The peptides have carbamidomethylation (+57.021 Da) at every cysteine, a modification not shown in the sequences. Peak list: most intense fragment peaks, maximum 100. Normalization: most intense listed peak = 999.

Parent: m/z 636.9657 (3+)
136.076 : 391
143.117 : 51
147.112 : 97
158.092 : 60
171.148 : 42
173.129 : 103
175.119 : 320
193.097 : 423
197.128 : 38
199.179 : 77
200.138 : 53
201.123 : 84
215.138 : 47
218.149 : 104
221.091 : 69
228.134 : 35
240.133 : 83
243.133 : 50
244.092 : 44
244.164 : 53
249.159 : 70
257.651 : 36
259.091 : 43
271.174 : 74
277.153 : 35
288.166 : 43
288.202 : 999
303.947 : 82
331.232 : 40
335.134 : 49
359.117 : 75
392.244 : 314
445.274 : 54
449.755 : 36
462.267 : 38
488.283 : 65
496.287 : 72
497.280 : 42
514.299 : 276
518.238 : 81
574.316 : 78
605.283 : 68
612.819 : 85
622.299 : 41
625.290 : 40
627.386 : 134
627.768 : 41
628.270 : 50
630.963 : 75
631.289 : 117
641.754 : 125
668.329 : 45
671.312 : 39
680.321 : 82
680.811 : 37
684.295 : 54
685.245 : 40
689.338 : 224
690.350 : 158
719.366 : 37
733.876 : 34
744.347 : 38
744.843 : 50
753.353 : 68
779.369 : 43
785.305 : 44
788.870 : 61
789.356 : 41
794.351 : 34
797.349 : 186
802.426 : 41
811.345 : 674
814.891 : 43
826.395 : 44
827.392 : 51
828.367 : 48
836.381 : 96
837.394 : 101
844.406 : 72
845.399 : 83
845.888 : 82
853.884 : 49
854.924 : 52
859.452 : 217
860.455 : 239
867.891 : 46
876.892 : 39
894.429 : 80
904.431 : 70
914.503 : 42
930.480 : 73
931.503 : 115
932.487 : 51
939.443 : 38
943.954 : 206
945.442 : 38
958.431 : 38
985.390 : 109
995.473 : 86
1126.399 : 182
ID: GYNAQEYYDRIPELR + a sodium ion in place of a proton (+21.982 Da) (site open) [0.90]
Neutral mass: 1907.875 Da
Peak assignments:
y1: 175.119
y2: 288.202
y4: 514.299
y4++: 257.651
y5: 627.386
y6++: 392.244
y7++: 449.755
y9++: 612.819
b2: 221.091
b3: 335.134
b6: 685.245
b9: 1126.399
b10++: 641.754
b13++: 811.345
b14++: 867.891
y1-NH3: 158.092
y2-NH3: 271.174
y4-H2O: 496.287
y4-NH3: 497.280
y12-NH3++: 779.369
y13-NH3++: 836.381
a2: 193.097
precursor-H2O+++: 630.963
precursor-NH3+++: 631.289
int(EL-CO): 215.138
int(EL): 243.133
imm. Y: 136.076

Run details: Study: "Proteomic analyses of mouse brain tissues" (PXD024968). Sampled organism(s): Mus musculus. The proteins had been digested by trypsin. Instrument and fragmentation method: Q Exactive HF, HCD.